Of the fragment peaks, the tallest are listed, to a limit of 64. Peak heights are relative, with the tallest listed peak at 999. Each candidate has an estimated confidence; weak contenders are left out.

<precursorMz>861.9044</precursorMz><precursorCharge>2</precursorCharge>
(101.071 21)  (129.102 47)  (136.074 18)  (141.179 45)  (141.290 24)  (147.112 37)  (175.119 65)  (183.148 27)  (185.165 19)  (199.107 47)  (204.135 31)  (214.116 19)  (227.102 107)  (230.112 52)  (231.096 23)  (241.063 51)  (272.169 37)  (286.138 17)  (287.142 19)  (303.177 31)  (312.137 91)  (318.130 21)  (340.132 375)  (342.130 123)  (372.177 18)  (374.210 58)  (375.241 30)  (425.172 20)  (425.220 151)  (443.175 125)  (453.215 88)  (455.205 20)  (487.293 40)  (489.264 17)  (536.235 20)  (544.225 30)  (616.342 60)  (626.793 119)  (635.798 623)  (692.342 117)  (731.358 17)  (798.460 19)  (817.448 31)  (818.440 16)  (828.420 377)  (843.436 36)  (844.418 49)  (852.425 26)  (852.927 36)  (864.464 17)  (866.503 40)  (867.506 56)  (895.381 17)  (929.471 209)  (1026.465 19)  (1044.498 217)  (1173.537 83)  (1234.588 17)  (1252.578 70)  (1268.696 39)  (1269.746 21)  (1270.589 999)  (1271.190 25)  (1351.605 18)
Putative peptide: C(pyrocam)PVLPEDTPDELAQR
Estimated probability: 0.75
Assigned peaks: Q immonium = 101.071, y1 = 175.119, internal TP = 199.107, internal PE = 227.102, b2 = 241.063, y2 = 303.177, a3 = 312.137, b3 = 340.132, internal PED = 342.130, y3 = 374.210, a4 = 425.220, internal PEDT = 443.175, b4 = 453.215, y4 = 487.293, y5 = 616.342, y11-H2O++ = 626.793, y11++ = 635.798, y12++ = 692.342, y6 = 731.358, y7 = 828.420, b8 = 895.381, y8 = 929.471, y9 = 1044.498, y10 = 1173.537, y11-H2O = 1252.578, y11 = 1270.589

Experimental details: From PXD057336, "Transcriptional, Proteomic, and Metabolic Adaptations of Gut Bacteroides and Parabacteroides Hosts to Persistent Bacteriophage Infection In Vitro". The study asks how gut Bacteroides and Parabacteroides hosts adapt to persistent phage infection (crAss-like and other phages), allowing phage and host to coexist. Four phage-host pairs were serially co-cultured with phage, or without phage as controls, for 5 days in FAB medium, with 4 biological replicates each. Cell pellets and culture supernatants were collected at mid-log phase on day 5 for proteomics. Protein cleavage by trypsin. Recorded with HCD fragmentation (instrument: Orbitrap Exploris 480).